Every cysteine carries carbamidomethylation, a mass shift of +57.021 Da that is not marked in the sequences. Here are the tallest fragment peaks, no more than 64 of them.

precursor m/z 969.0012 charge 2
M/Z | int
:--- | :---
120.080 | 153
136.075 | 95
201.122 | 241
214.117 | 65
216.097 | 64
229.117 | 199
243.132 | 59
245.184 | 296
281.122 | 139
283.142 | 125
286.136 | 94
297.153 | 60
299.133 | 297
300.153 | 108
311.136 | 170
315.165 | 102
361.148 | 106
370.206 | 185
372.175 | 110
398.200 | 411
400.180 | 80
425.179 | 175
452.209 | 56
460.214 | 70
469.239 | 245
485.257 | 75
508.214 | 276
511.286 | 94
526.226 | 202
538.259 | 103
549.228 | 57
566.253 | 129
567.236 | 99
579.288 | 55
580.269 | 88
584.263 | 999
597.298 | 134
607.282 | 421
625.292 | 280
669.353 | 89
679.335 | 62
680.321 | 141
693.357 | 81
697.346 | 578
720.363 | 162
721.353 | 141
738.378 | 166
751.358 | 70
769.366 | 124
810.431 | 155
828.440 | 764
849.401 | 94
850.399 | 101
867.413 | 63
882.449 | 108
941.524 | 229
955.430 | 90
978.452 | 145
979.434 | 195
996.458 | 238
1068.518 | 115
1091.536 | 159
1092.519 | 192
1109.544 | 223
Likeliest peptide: FYNTVIEELPSNVADLL
ID confidence: very high, 99%
Modified residues: none; Chemical formula: C89H137N19O29; Share of listed intensity explained: 78%
Peak labels:
m/z 120.08: imm. F
m/z 136.08: imm. Y
m/z 201.12: internal-TV
m/z 214.12: internal-NV
m/z 216.10: internal-NT
m/z 229.12: internal-DL
m/z 243.13: internal-IE
m/z 245.18: y2
m/z 281.12: internal-PSN-H2O
m/z 283.14: a2
m/z 286.14: internal-VAD
m/z 297.15: internal-NTV-H2O
m/z 299.13: internal-PSN
m/z 300.15: internal-ADL
m/z 311.14: b2
m/z 315.17: internal-NTV
m/z 372.18: internal-IEE
m/z 398.20: internal-PSNV
m/z 400.18: internal-NVAD
m/z 425.18: b3
m/z 469.24: internal-PSNVA
m/z 485.26: internal-IEEL
m/z 508.21: b4-H2O
m/z 526.23: b4
m/z 584.26: internal-PSNVAD
m/z 597.30: a5
m/z 607.28: b5-H2O
m/z 625.29: b5
m/z 720.36: b6-H2O
m/z 721.35: b6-NH3
m/z 738.38: b6
m/z 810.43: y8-H2O
m/z 828.44: y8
m/z 849.40: b7-H2O
m/z 850.40: b7-NH3
m/z 867.41: b7
m/z 941.52: y9
m/z 978.45: b8-H2O
m/z 979.43: b8-NH3
m/z 996.46: b8
m/z 1091.54: b9-H2O
m/z 1092.52: b9-NH3
m/z 1109.54: b9

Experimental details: The biological source of the sample is Marchantia polymorpha. The sample: run type: fraction series; material: thallus with rhizoids; pooled conditions: Tak-1, Tak-2, Mpfer-1, Mpmri-1; extract: strong cation exchange fractionation; fraction: SCX fraction 7. Digestion protease: trypsin. Instrument used: Q Exactive Plus. Fragmentation used: HCD.